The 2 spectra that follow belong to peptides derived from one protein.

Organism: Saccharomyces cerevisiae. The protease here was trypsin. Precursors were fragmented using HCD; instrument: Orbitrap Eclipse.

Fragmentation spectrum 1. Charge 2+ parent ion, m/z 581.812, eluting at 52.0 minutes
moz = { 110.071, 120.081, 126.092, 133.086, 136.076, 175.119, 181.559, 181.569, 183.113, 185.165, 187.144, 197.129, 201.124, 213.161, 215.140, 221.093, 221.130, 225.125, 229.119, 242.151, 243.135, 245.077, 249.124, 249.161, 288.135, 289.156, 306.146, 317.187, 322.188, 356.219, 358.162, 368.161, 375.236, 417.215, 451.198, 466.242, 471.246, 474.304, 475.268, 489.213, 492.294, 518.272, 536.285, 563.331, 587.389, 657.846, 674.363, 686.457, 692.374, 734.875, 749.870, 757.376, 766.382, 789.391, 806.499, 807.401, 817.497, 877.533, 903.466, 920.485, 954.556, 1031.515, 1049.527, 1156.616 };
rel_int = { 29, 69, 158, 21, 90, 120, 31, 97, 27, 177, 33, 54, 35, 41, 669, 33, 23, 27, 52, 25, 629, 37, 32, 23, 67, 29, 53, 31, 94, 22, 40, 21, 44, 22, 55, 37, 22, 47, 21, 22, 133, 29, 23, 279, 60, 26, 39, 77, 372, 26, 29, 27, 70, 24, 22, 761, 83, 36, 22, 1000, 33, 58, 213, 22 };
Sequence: LELDEAK(ac)FR
Reliability: confident
Alternative assignments: none
Peak labels: 175.12 y1, 322.19 y2, 492.29 y3, 563.33 y4, 692.37 y5, 807.40 y6, 920.49 y7, 1049.53 y8, 243.14 b2, 356.22 b3, 471.25 b4, 475.27 y3-17, 674.36 y5-18, 789.39 y6-18, 903.47 y7-17, 1031.52 y8-18, 225.13 b2-18, 215.14 a2, 201.12 internal LD-28, 229.12 internal LD, 242.15 internal AK(ac), 245.08 internal DE, 358.16 internal ELD, 120.08 F immonium, 126.09 K(ac)-17 immonium

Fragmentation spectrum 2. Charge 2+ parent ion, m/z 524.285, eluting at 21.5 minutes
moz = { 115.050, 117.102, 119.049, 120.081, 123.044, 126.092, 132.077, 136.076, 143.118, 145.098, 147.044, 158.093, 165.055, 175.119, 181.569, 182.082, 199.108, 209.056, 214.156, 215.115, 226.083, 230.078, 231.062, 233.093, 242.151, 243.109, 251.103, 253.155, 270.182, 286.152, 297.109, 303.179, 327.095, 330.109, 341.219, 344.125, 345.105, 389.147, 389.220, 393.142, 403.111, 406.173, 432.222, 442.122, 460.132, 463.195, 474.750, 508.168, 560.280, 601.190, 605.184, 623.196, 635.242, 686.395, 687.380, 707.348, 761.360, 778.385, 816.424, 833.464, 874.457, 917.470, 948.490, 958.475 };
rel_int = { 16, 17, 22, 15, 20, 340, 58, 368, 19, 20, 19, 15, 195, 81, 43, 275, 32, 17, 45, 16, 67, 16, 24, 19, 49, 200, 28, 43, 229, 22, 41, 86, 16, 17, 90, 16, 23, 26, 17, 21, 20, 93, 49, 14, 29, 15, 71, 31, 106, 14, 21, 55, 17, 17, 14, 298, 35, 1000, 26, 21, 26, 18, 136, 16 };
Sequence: VK(ac)AFQEQR
Reliability: confident
Alternative assignments: none
Peak labels: 175.12 y1, 303.18 y2, 432.22 y3, 560.28 y4, 707.35 y5, 778.39 y6, 948.49 y7, 474.75 y7^2, 270.18 b2, 341.22 b3, 158.09 y1-17, 286.15 y2-17, 761.36 y6-17, 253.16 b2-17, 214.16 internal K(ac)A-28, 242.15 internal K(ac)A, 389.22 internal K(ac)AF, 120.08 F immonium, 126.09 K(ac)-17 immonium, 143.12 K(ac) immonium

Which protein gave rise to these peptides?
MAP kinase kinase PBS2 (PBS2, P08018).

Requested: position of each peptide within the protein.
VKAFQEQR (54-61), LELDEAKFR (393-401).

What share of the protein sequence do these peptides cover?
Of the 668 residues in the protein, the peptides cover 17, or 3%.